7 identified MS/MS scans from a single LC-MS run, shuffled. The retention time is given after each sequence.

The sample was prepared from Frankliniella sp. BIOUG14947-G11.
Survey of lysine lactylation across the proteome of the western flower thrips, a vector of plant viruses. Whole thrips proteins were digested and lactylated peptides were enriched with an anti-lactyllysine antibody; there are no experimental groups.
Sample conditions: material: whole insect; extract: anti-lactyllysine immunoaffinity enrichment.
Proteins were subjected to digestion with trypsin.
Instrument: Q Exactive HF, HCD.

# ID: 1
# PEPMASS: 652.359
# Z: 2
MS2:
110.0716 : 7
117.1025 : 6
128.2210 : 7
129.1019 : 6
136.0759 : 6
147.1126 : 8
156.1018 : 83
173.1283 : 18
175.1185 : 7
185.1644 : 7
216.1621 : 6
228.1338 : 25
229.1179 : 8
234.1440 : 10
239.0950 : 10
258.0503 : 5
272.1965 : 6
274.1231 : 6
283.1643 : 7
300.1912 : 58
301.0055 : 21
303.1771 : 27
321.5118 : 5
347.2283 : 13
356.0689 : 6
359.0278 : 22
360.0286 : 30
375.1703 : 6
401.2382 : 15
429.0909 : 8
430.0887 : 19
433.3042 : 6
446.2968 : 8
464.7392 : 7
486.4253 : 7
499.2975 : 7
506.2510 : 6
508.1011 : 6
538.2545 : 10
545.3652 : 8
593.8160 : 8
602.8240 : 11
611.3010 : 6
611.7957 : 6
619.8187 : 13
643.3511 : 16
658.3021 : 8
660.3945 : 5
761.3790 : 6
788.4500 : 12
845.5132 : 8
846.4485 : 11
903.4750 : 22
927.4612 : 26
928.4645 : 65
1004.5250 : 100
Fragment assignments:
* 147.1126 = y1
* 234.1440 = y2
* 347.2283 = y3
* 446.2968 = y4
* 545.3652 = y5
* 660.3945 = y6
* 788.4500 = y8
* 903.4750 = y9
* 1004.5250 = y10
* 602.8240 = y11++
* 300.1912 = b2
* 401.2382 = b3
* 129.1019 = y1-H2O
* 593.8160 = y11-H2O++
* 283.1643 = b2-NH3
* 272.1965 = a2
* 643.3511 = p-H2O++
Proposed sequence: VK[+72.0211]TDGADVVLSK - 90%
RT (min): 35.6

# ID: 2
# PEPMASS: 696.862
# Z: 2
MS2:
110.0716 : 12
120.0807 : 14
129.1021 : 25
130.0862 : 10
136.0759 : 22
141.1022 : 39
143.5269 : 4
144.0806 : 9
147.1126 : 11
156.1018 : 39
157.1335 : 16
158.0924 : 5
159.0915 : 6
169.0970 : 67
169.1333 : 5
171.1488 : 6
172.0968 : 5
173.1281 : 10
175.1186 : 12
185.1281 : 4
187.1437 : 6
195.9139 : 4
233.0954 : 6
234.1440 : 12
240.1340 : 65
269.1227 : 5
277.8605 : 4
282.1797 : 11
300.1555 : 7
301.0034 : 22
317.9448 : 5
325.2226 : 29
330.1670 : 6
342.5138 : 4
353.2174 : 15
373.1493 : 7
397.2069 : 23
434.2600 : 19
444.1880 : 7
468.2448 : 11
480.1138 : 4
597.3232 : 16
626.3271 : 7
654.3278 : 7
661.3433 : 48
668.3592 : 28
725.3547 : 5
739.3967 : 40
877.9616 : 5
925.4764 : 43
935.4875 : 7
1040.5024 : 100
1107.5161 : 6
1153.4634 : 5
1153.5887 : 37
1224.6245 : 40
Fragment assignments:
* 147.1126 = y1
* 234.1440 = y2
* 434.2600 = y3
* 597.3232 = y4
* 668.3592 = y5
* 739.3967 = y6
* 925.4764 = y7
* 1040.5024 = y8
* 1153.5887 = y9
* 1224.6245 = y10
* 661.3433 = y11++
* 169.0970 = b2
* 240.1340 = b3
* 353.2174 = b4
* 468.2448 = b5
* 654.3278 = b6
* 725.3547 = b7
* 129.1021 = y1-H2O
* 130.0862 = y1-NH3
* 141.1022 = a2
* 325.2226 = a4
* 626.3271 = a6
* 157.1335 = AI-CO internal
* 185.1281 = AI internal
* 282.1797 = PAI internal
* 300.1555 = AID internal
* 373.1493 = DWA internal
* 397.2069 = PAID internal
* 444.1880 = DWAA internal
* 136.0759 = Y immonium
* 159.0915 = W immonium
Proposed sequence: APAIDWAAYK[+72.0211]SK - 90%
RT (min): 49.9

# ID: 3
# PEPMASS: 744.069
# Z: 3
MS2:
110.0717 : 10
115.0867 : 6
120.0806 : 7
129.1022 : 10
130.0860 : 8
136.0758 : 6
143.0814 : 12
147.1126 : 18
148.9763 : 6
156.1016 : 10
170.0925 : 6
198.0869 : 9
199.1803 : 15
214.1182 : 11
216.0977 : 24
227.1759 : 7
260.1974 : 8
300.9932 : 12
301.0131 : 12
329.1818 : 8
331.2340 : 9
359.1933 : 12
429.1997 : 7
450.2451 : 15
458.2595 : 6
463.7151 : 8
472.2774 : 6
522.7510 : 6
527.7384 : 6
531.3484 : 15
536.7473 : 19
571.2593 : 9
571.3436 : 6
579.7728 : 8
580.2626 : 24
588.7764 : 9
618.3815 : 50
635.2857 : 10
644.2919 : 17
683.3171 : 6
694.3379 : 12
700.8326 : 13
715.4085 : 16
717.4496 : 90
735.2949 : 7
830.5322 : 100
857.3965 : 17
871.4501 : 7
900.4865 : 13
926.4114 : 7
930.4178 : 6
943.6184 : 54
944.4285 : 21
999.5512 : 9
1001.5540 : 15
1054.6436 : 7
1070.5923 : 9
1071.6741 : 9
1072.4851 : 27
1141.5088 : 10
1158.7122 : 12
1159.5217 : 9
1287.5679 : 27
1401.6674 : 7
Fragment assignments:
* 147.1126 = y1
* 260.1974 = y2
* 331.2340 = y3
* 531.3484 = y4
* 618.3815 = y5
* 717.4496 = y6
* 830.5322 = y7
* 943.6184 = y8
* 1071.6741 = y9
* 1158.7122 = y10
* 143.0814 = b2
* 214.1182 = b3
* 450.2451 = b5
* 694.3379 = b7
* 857.3965 = b8
* 429.1997 = b8++
* 944.4285 = b9
* 1072.4851 = b10
* 536.7473 = b10++
* 1159.5217 = b11
* 580.2626 = b11++
* 1287.5679 = b12
* 644.2919 = b12++
* 700.8326 = b13++
* 129.1022 = y1-H2O
* 130.0860 = y1-NH3
* 1054.6436 = y9-NH3
* 571.3436 = y10-NH3++
* 926.4114 = b9-H2O
* 463.7151 = b9-H2O++
* 527.7384 = b10-H2O++
* 1141.5088 = b11-H2O
* 571.2593 = b11-H2O++
* 635.2857 = b12-H2O++
* 115.0867 = a2
* 198.0869 = SQ-H2O internal
* 199.1803 = LL-CO internal
* 216.0977 = SQ internal
* 227.1759 = LL internal
* 329.1818 = SQL internal
* 359.1933 = SK[+72.0211]A internal
* 458.2595 = VSK[+72.0211]A internal
* 472.2774 = SK[+72.0211]AL internal
* 110.0717 = H immonium
* 136.0758 = Y immonium
Proposed sequence: AAAVHPM[+15.9949]YSQSQLLVSK[+72.0211]ALK - 90%
RT (min): 45.4

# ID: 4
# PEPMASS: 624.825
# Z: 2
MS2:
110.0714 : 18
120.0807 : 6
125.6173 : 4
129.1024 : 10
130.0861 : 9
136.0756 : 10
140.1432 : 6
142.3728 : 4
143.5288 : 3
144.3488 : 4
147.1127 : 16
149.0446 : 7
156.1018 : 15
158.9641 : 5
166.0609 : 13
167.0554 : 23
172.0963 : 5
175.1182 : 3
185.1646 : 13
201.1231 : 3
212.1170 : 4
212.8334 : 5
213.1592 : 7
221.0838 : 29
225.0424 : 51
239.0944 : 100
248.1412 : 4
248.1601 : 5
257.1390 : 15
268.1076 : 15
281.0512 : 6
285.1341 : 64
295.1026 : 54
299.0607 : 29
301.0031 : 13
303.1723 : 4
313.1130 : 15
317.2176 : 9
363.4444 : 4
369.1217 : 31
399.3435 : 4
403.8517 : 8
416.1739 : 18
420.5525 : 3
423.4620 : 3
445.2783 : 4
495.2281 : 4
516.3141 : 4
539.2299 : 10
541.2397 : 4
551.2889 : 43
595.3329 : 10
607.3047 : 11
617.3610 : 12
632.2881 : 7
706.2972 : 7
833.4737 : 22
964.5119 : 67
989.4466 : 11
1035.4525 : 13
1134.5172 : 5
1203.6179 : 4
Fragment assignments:
* 147.1127 = y1
* 317.2176 = y3
* 445.2783 = y4
* 516.3141 = y5
* 617.3610 = y6
* 964.5119 = y8
* 551.2889 = y9++
* 285.1341 = b2
* 632.2881 = b4
* 989.4466 = b8
* 495.2281 = b8++
* 129.1024 = y1-H2O
* 130.0861 = y1-NH3
* 257.1390 = a2
* 110.0714 = H immonium
* 120.0807 = F immonium
Proposed sequence: FHM[+15.9949]K[+72.0211]TAQGIK - 90%
RT (min): 23.1

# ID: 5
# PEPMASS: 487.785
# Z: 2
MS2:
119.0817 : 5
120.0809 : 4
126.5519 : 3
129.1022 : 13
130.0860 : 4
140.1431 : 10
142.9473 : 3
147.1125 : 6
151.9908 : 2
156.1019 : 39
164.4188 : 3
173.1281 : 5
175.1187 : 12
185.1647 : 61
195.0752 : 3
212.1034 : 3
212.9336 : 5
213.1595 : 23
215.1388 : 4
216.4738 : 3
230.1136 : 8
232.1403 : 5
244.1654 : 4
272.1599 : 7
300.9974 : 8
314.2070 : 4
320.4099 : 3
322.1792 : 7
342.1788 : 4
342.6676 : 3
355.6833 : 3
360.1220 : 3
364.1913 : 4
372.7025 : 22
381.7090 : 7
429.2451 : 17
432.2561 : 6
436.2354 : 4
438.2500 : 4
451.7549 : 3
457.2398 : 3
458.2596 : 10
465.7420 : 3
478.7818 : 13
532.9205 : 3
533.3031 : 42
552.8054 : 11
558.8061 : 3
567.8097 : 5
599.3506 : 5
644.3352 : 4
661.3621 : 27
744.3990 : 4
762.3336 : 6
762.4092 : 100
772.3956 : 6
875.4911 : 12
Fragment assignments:
* 175.1187 = y1
* 232.1403 = y2
* 432.2561 = y3
* 533.3031 = y4
* 661.3621 = y5
* 762.4092 = y6
* 381.7090 = y6++
* 875.4911 = y7
* 438.2500 = y7++
* 213.1595 = b2
* 314.2070 = b3
* 644.3352 = y5-NH3
* 322.1792 = y5-H2O++
* 744.3990 = y6-H2O
* 372.7025 = y6-H2O++
* 429.2451 = y7-H2O++
* 185.1647 = a2
* 478.7818 = p-H2O++
* 212.1034 = TQ-H2O internal
* 215.1388 = LT internal
* 230.1136 = TQ internal
Proposed sequence: VLTQTK[+72.0211]GR - 90%
RT (min): 16.1

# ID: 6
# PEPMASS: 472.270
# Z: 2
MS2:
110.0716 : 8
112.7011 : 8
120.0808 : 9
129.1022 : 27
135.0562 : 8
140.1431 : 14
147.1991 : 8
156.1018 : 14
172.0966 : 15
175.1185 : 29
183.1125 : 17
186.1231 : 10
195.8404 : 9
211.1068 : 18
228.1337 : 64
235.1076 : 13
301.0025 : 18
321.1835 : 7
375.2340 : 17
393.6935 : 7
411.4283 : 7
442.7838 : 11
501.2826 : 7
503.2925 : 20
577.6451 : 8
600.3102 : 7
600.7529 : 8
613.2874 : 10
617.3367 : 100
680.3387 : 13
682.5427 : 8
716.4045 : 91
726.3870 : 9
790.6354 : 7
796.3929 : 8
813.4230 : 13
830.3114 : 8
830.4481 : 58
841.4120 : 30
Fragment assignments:
* 175.1185 = y1
* 375.2340 = y2
* 503.2925 = y3
* 617.3367 = y4
* 716.4045 = y5
* 830.4481 = y6
* 228.1337 = b2
* 600.3102 = y4-NH3
* 813.4230 = y6-NH3
* 211.1068 = b2-NH3
Proposed sequence: INVNQK[+72.0211]R - 90%
RT (min): 16.4

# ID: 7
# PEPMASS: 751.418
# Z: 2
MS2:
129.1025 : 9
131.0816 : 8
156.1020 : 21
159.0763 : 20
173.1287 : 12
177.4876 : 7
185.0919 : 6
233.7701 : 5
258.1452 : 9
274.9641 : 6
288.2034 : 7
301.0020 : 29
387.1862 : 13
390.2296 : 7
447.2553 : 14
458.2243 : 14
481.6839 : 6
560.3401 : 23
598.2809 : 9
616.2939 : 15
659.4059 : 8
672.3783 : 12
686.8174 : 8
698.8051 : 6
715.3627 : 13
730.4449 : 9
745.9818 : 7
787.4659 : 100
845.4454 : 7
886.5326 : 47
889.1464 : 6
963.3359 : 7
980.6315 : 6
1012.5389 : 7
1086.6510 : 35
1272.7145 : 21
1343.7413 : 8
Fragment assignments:
* 390.2296 = y4
* 447.2553 = y5
* 560.3401 = y6
* 659.4059 = y7
* 730.4449 = y8
* 787.4659 = y9
* 886.5326 = y10
* 1086.6510 = y11
* 1272.7145 = y13
* 1343.7413 = y14
* 672.3783 = y14++
* 159.0763 = b2
* 616.2939 = b6
* 715.3627 = b7
* 129.1025 = y1-H2O
* 598.2809 = b6-H2O
* 131.0816 = a2
* 387.1862 = GEK[+72.0211] internal
* 458.2243 = AGEK[+72.0211] internal
Proposed sequence: SAAGEK[+72.0211]VGAVLGGVSK - 90%
RT (min): 47.1